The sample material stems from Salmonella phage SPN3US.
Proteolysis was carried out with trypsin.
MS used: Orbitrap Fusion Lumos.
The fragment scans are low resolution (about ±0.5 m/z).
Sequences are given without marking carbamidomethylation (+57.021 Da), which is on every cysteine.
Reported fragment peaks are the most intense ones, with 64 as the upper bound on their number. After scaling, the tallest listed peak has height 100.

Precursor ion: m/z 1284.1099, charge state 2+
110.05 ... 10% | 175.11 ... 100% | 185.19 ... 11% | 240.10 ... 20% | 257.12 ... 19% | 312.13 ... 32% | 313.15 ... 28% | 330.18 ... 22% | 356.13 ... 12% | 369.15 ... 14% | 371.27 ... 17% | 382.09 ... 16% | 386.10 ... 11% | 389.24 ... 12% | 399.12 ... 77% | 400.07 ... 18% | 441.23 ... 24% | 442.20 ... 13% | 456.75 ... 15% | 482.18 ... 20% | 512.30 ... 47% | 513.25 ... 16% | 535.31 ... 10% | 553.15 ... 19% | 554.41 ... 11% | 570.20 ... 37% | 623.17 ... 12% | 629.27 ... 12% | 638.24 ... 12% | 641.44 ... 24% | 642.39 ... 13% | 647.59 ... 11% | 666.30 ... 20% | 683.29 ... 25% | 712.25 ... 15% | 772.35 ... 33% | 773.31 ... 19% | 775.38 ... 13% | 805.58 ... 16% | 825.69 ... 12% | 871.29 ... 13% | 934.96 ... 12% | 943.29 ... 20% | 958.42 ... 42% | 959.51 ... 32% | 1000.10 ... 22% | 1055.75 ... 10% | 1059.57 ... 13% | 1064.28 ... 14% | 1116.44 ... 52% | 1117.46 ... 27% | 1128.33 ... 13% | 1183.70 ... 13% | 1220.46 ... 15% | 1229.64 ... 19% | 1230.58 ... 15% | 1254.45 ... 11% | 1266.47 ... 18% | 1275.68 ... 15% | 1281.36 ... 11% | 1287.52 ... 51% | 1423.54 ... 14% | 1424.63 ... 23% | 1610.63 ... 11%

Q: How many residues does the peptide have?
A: 22 residues in total.

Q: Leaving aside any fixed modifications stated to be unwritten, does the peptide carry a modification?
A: No, there is none to report.

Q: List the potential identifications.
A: LAQQELCDWHGLGTSVMEISHR (very strong)

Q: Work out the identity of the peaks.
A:
ion	m/z
y_1	175.11
y_2	312.13
y_3	399.12
y_4	512.30
y_5	641.44
y_6	772.35
y_7	871.29
y_9	1059.57
y_10	1116.44
y_11	1229.64
y_13	1423.54
y_13^2	712.25
b_2	185.19
b_3	313.15
b_4	441.23
b_5	570.20
b_6	683.29
y_3-NH3	382.09
b_5-NH3	553.15
b_6-NH3	666.30
y_14^2 or b_14^2	805.58
y_8 or b_8	958.42
imm H	110.05
y_3 13C	400.07
y_4 13C	513.25
y_5 13C	642.39
y_6 13C	773.31
y_10 13C	1117.46
y_11 13C	1230.58

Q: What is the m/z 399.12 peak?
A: m/z 399.12 is labelled y_3, which refers to the last 3 residues (SHR), charge 1+.

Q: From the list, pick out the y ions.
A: y1, y2, y3, y4, y5, y6, y7, y9, y10, y11 and y13.

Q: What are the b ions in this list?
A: b2, b3, b4, b5 and b6.

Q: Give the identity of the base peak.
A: The peak at m/z 175.11 is the ion y_1, which here means the last residue (R), charge 1+.